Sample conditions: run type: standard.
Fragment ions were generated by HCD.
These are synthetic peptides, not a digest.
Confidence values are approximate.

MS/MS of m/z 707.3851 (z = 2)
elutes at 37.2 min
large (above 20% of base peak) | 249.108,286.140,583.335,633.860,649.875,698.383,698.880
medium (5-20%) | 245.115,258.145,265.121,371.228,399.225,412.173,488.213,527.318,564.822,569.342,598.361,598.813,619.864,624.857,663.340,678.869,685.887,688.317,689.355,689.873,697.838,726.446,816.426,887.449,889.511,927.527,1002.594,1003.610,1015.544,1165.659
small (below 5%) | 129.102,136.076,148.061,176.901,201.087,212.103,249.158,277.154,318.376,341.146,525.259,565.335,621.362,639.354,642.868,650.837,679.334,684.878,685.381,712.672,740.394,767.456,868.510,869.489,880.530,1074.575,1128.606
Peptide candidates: {"DGLLKAKYLYTE": 0.99}
Calculated monoisotopic mass: 1412.7551 Da | Mass error: +0.4 ppm | Order not shown by the fragments: none
Peaks accounted for: imm. Y = 136.076; y1 = 148.061; y2 = 249.108; int. YL-CO = 249.158; a3 = 258.145; int. YT = 265.121; int. YL = 277.154; b3 = 286.140; a4 = 371.228; b4 = 399.225; y3 = 412.173; y4 = 525.259; b5 = 527.318; y9(2+) = 564.822; b10(2+) = 583.335; b6 = 598.361; y10(2+) = 621.362; b11-H2O(2+) = 624.857; b11(2+) = 633.860; y11(2+) = 649.875; y5 = 688.317; prec-H2O(2+) = 698.383; prec-NH3(2+) = 698.880; b7 = 726.446; y6 = 816.426; y7 = 887.449; b8 = 889.511; b9 = 1002.594; y8 = 1015.544; b10 = 1165.659